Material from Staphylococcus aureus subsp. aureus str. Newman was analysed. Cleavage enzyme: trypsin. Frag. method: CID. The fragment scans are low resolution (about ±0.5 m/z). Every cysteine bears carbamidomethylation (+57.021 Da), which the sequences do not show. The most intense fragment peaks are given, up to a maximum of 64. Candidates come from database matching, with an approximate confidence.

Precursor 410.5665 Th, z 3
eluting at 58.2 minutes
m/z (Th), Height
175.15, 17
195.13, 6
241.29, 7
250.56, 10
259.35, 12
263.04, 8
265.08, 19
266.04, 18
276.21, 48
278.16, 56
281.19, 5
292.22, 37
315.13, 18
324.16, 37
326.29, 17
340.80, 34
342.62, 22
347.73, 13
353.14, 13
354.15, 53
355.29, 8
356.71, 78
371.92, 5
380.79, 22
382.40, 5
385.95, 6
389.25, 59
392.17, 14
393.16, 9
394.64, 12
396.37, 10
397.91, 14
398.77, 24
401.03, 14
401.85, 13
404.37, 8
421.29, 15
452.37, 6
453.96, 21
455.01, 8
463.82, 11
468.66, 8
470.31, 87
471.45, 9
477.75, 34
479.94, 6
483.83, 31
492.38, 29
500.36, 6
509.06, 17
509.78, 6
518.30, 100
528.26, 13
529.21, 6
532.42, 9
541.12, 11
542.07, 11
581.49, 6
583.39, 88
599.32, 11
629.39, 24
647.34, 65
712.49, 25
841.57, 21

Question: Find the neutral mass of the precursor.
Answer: 1228.678 Da, where the mass equals 3 times (m/z − 1.00728).

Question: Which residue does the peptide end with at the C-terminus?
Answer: Arginine, i.e. R.

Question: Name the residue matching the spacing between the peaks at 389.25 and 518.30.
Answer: Spacing 129.05 -> glutamate (E), residue mass 129.04.

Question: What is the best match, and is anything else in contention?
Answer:
  AREIIEEITR [confident, 99%]

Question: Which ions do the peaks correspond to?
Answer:
- y1, 175.15
- y3^2, 195.13
- y2, 276.21
- b5^2, 292.22
- y5^2, 324.16
- b6-H2O^2, 347.73
- b6^2, 356.71
- y6-H2O^2, 371.92
- y6^2, 380.79
- y3, 389.25
- b7^2, 421.29
- b4-H2O, 452.37
- b4, 470.31
- b4 13C, 471.45
- b8^2, 477.75
- y4-H2O, 500.36
- y4, 518.30
- b9^2, 528.26
- b5, 583.39
- y5-H2O, 629.39
- y5, 647.34
- b6, 712.49
- b7, 841.57